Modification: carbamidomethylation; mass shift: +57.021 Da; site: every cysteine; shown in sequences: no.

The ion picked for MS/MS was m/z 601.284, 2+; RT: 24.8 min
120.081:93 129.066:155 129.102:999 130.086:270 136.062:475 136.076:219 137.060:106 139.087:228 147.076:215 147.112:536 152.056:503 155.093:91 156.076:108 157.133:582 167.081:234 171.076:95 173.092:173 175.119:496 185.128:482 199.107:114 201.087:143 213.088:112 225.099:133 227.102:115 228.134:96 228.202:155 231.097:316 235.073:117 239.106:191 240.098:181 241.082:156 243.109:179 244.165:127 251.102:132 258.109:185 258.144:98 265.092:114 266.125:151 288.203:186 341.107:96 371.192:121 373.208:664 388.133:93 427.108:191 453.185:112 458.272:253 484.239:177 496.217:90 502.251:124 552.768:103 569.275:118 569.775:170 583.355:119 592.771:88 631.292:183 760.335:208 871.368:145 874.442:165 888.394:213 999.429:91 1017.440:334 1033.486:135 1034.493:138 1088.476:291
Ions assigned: y1 147.112, y3 373.208, y4 502.251, y5 631.292, y6 760.335, y7 888.394, y8 1017.440, y9 1088.476, b2 185.128, y1-H2O 129.102, y1-NH3 130.086, y2-H2O 258.144, y4-H2O 484.239, y7-NH3 871.368, y8-H2O 999.429, a2 157.133, precursor-NH3++ 592.771, internal EEE 388.133
Top candidate: LAEQEEEPEK, near certain, 99%
Modifications: none | Elemental formula: C50H80N12O22 | Theoretical neutral mass: 1200.5510 Da | Explained intensity: 41% | Backbone bonds with an ion: 8 of 9 | Species: Homo sapiens | Precursor neutral mass: 1200.553 Da | Order not shown by the fragments: P8-E9

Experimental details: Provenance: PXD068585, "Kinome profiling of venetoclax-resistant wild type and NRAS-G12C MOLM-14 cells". The biological material was derived from Homo sapiens. The study asks how acute myeloid leukemia cells become resistant to venetoclax and gilteritinib, with RAS pathway stimulation as the suspected cause. Kinome profiling by multiplexed kinase inhibitor bead enrichment compared MOLM-14 cells with wild type or G12C-mutant NRAS, either treatment-naive or venetoclax resistant. The sample: strain: MOLM-14; material: cells; genotype: NRAS G12C; extract: multiplexed kinase inhibitor bead enrichment. The protein sample was treated with trypsin for digestion. Instrument: Q Exactive HF; fragmentation: HCD.